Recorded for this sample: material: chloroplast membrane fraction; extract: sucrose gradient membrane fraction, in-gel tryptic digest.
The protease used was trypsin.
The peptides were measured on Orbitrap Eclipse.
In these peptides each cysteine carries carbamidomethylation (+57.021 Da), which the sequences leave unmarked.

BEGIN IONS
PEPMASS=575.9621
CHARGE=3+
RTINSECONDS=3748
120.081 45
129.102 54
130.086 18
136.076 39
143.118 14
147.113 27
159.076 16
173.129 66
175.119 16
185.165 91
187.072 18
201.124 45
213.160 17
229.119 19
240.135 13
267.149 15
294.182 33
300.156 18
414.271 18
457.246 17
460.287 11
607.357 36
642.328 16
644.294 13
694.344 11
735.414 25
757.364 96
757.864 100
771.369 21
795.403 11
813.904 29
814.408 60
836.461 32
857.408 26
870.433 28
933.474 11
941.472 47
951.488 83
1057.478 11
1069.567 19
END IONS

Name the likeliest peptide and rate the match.
VLGEEEKAVENAYFK (99%)

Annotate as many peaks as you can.
  120.081 F immonium
  129.102 y1-H2O
  130.086 y1-NH3
  136.076 Y immonium
  147.113 y1
  159.076 int(GE-CO)
  185.165 a2
  187.072 int(GE)
  201.124 int(VE-CO)
  213.160 b2
  229.119 int(VE)
  294.182 y2
  300.156 int(LGE)
  457.246 y3
  642.328 y5
  757.364 y13 2+
  757.864 y13 2+ M+1
  771.369 y6
  813.904 y14 2+
  870.433 y7
  941.472 y8
  1069.567 y9